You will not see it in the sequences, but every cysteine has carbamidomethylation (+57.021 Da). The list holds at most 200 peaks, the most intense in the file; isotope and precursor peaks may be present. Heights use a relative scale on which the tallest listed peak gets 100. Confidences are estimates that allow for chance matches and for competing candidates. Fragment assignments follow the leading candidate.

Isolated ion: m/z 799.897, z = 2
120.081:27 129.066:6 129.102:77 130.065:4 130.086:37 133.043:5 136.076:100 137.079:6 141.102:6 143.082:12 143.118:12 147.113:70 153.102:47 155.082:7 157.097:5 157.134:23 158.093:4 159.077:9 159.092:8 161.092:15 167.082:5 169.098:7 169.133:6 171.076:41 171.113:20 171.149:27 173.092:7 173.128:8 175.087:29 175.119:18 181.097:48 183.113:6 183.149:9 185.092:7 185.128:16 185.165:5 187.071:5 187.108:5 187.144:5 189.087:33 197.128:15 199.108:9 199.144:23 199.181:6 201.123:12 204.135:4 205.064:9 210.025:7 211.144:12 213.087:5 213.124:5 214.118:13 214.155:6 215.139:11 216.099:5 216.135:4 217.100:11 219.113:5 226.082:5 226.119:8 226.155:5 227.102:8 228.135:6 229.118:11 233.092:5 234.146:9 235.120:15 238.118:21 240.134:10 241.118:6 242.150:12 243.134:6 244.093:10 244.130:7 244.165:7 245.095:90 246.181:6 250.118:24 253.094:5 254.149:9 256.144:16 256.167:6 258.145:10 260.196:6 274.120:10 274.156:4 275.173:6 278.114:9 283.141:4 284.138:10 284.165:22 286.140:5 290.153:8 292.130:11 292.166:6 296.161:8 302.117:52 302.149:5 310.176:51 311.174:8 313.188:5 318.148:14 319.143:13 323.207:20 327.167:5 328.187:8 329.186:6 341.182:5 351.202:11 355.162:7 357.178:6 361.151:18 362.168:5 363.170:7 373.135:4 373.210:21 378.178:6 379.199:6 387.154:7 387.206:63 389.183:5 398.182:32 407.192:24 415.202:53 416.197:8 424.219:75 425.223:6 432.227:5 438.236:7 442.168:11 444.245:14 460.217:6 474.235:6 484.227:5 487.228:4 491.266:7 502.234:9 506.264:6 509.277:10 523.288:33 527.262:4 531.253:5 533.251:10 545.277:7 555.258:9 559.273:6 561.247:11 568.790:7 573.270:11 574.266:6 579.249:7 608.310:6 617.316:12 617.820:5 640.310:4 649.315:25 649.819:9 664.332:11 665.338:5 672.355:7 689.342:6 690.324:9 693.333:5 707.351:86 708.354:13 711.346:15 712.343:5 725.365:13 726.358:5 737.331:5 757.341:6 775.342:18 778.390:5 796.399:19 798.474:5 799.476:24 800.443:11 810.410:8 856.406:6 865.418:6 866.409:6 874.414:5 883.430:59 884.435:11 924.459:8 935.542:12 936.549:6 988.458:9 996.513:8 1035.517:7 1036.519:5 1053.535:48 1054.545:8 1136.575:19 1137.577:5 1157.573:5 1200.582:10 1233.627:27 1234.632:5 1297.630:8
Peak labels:
- y1-H2O, 129.102
- y1-NH3, 130.086
- Y immonium, 136.076
- Y immonium isotope, 137.079
- y1, 147.113
- W immonium, 159.092
- a2, 161.092
- b2-H2O, 171.076
- b2, 189.087
- int GIS-H2O, 240.134
- int GIS, 258.145
- y2-H2O, 292.166
- int PM(+15.99)G, 302.117
- y2, 310.176
- int M(+15.99)GI, 318.148
- int SAW(+15.99), 361.151
- y3-NH3, 407.192
- int LPM(+15.99)G, 415.202
- y3, 424.219
- y3 isotope, 425.223
- int SAW(+15.99)V, 460.217
- int ISAW(+15.99), 474.235
- int AW(+15.99)VN, 487.228
- int PM(+15.99)GIS, 502.234
- y4-NH3, 506.264
- y4, 523.288
- int PM(+15.99)GISA, 573.270
- y11-CH4SO²⁺, 617.316
- y11-CH4SO²⁺ isotope, 617.820
- y11-H2O²⁺, 640.310
- y11²⁺, 649.315
- y11²⁺ isotope, 649.819
- y5, 725.365
- y6, 796.399
- y7-H2O, 865.418
- y7-NH3, 866.409
- y7, 883.430
- y7 isotope, 884.435
- y8, 996.513
- y9-H2O, 1035.517
- y9-H2O isotope, 1036.519
- y9, 1053.535
- y9 isotope, 1054.545
- y10-CH4SO, 1136.575
- y10-CH4SO isotope, 1137.577
- b11-H2O, 1157.573
- y10, 1200.582
- y11-CH4SO, 1233.627
- y11-CH4SO isotope, 1234.632
- y11, 1297.630
Top hit: STLPM(+15.99)GISAW(+15.99)VNYK
P(correct): 0.90
Runners-up: none close
Monoisotopic mass: 1597.7810 Da
Share of listed intensity explained: 40%
Bond coverage: 12 of 13
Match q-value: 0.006
From protein: Major outer sheath protein (TDE_0405, F7IWF6)
Residues: 438-451
Taxon: Treponema denticola
Precursor neutral mass: 1597.779 Da

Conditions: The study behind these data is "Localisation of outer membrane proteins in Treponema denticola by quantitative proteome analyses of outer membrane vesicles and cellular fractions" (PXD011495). The sample under study is from Treponema denticola ATCC 35405. Experimental condition: strain: ATCC 35405. Proteolysis: trypsin. Instrument = Q Exactive.